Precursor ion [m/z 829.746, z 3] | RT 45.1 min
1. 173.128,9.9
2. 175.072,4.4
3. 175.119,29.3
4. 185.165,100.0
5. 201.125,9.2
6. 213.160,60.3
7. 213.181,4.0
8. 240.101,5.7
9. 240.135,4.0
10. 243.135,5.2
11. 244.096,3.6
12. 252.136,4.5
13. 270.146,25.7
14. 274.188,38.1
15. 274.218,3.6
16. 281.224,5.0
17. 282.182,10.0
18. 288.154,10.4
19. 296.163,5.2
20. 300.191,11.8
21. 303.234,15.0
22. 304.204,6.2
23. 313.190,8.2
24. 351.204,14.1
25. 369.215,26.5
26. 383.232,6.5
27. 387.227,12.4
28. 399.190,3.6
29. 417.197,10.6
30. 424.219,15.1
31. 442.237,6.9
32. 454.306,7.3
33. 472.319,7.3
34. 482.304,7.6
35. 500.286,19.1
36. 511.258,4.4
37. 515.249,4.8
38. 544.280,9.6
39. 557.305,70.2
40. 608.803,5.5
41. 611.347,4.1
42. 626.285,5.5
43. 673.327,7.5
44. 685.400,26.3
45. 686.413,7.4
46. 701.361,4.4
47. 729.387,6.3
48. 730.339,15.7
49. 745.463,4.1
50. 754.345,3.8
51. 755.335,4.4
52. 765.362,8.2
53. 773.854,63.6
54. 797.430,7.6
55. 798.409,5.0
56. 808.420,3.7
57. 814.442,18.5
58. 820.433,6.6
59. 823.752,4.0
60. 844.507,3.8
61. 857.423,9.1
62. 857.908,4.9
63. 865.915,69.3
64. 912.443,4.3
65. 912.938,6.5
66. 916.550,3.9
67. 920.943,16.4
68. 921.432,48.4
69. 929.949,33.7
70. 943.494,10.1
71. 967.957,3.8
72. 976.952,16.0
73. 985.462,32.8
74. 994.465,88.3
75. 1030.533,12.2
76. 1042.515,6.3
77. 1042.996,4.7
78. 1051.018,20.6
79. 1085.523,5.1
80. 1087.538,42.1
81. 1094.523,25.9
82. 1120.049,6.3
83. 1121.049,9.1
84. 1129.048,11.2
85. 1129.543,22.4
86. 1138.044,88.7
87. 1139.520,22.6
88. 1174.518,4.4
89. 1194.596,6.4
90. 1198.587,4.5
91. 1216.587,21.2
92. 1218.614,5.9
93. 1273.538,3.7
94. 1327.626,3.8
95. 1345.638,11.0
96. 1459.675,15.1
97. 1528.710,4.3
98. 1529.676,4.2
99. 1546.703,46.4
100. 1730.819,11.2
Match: VLSSIEQK(+56.03)SNEEGSEEKGPEVR
Assignment confidence: 0.90
Molecular formula: C103H171N29O42
Theoretical neutral mass: 2486.2136 Da
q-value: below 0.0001
From protein: 14-3-3 protein sigma (SFN, P31947)
Precursor neutral mass: 2486.216 Da
Order not shown by the fragments: I5-E6
Fragment ions: 185.165 = a2, 1138.044 = y20^2+, 994.465 = b18^2+, 557.305 = y5, 865.915 = y15^2+, 773.854 = y14^2+, 213.160 = b2, 921.432 = y16-NH3^2+, 1546.703 = y14, 1087.538 = y10, 274.188 = y2, 929.949 = y16^2+, 985.462 = b18-H2O^2+, 175.119 = y1, 369.215 = b4-H2O, 685.400 = y6, 1094.523 = y19^2+, 270.146 = y5-H2O^2+, 1129.543 = y20-NH3^2+, 1216.587 = y11, 1051.018 = y18^2+, 500.286 = y4, 814.442 = y7, 920.943 = y16-H2O^2+, 730.339 = y13^2+, 1459.675 = y13, 387.227 = b4, 1030.533 = y9, 300.191 = b3, 1730.819 = y15, 1129.048 = y20-H2O^2+, 1345.638 = y12, 417.197 = int SSIE, 288.154 = int LSS, 943.494 = y8, 282.182 = b3-H2O, 173.128 = int LS-CO, 544.280 = y10^2+, 201.125 = int LS, 313.190 = int QK(+56.03), 482.304 = b5-H2O, 797.430 = y7-NH3, 673.327 = y12^2+, 1194.596 = y21^2+, 608.803 = y11^2+, 243.135 = int IE, 1085.523 = y19-H2O^2+, 515.249 = int K(+56.03)SNE, 1042.996 = b19^2+, 1198.587 = y11-H2O, 175.072 = int SS, 1528.710 = y14-H2O, 1529.676 = y14-NH3, 611.347 = b6-H2O, 823.752 = parent-H2O^3+, 1327.626 = y12-H2O, 244.096 = int NE

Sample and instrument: Source species: Homo sapiens. Recorded for this sample: strain: U2OS; material: cells (histone gel bands from total extract). Digest: trypsin. For these measurements the instrument was Q Exactive HF and fragmentation was done by HCD.